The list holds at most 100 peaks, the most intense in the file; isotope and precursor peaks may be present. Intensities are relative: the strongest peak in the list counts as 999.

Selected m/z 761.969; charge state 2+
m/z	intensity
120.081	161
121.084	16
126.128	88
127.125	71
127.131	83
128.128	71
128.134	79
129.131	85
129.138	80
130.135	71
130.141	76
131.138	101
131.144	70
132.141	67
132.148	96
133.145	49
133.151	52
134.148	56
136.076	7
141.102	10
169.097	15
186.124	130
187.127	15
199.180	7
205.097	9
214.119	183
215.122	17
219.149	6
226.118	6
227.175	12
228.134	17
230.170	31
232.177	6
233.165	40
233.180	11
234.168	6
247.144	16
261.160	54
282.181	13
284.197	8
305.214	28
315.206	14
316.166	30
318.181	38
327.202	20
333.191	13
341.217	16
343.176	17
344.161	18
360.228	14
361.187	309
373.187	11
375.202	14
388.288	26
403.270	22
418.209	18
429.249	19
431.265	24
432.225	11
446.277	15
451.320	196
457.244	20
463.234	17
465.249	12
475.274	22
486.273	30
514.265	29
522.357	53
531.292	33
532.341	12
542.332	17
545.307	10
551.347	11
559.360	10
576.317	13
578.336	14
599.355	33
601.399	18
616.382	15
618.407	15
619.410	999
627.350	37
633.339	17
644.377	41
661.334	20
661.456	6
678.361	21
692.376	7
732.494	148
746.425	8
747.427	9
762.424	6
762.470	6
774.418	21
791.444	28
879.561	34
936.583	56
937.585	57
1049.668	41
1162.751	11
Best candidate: NVFLLGFIPAK[+304.2071]
Conf.: 0.99
Molecular formula: C69[13C]7H120N14[15N]2O16; Theoretical neutral mass: 1521.9244 Da; Intensity explained: 86%; Bonds covered: 9 of 10; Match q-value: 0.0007; Protein: Regulator of nonsense transcripts 1 (Upf1, A0A0U1RS25)
Peaks accounted for:
120.081: imm F
121.084: imm F M+1
126.128: reporter ion
127.125: reporter ion
127.131: reporter ion
128.128: reporter ion
128.134: reporter ion
129.131: reporter ion
129.138: reporter ion
130.135: reporter ion
130.141: reporter ion
131.138: reporter ion
131.144: reporter ion
132.141: reporter ion
132.148: reporter ion
133.145: reporter ion
133.151: reporter ion
134.148: reporter ion
141.102: PA-CO internal
169.097: PA internal
186.124: a2
187.127: a2 M+1
199.180: LL-CO internal
205.097: GF internal
214.119: b2
215.122: b2 M+1
219.149: VF-CO internal
227.175: LL internal
233.165: FL-CO internal
234.168: FL-CO internal M+1
247.144: VF internal
261.160: FL internal
282.181: IPA internal
284.197: LLG internal
305.214: cleaved tag
318.181: LGF internal
333.191: a3
343.176: b3-H2O
344.161: b3-NH3
360.228: VFL internal
361.187: b3
429.249: FIPA internal
431.265: FLLG internal
451.320: y1
457.244: b4-NH3
522.357: y2
601.399: y3-H2O
616.382: a6
619.410: y3
627.350: b6-NH3
644.377: b6
732.494: y4
774.418: b7-NH3
791.444: b7
879.561: y5
936.583: y6
937.585: y6 M+1
1049.668: y7
1162.751: y8

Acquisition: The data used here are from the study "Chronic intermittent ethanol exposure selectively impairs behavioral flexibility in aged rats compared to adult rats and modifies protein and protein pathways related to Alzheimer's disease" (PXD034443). Species: Rattus norvegicus. Sample conditions: material: hippocampus; time: young adult (8 weeks old at start); tmt mix: ethanol gavage and water gavage rats; fraction: 23. Protein digestion was performed with trypsin. MS/MS acquired on Q Exactive HF.